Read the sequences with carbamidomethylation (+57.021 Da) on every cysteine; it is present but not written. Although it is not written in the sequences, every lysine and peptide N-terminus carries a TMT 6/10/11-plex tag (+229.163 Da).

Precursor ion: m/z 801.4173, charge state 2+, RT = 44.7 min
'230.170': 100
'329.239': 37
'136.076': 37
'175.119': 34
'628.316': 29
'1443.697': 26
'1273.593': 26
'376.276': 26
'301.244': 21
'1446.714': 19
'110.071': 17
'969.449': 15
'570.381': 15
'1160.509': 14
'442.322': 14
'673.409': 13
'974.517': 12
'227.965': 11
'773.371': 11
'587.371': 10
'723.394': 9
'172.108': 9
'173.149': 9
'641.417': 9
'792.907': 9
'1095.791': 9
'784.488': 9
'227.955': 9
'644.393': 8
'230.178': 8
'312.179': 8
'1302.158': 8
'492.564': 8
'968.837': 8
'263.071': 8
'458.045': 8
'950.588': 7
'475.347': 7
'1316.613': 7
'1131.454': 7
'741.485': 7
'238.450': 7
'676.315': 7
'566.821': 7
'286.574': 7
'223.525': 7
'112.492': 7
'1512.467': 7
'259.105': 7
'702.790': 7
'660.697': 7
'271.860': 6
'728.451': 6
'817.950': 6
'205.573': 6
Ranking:
* VIQASMDTTGGHR | 99%
Formula: C63[13C]4H113N20[15N]O22S
Calculated mass: 1600.8194 Da
Mass error: +0.4 ppm
Bond coverage: 8 of 12
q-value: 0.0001
Organism: Drosophila melanogaster
Residues the ladder does not order: M6-D7, T8-G11
Peak assignments: intact tag = 230.170; b1 = 329.239; y1 = 175.119; y6 = 628.316; y12 = 1273.593; a1 = 301.244; Imm-H = 110.071; b3 = 570.381; y11 = 1160.509; b2 = 442.322; b7 = 974.517; b4 = 641.417; precursor-NH3(2+) = 792.907; y2 = 312.179; b5 = 728.451

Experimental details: Species sampled: Drosophila melanogaster. Sample details: material: embryos; time: 18-24 h after egg laying; extract: anti-HA immunoprecipitation; mixed conditions: BRWD3-HA IP and Oregon-R control IP, 3 replicates each. The digestion used trypsin. For these measurements the instrument was Orbitrap Fusion and fragmentation was done by HCD.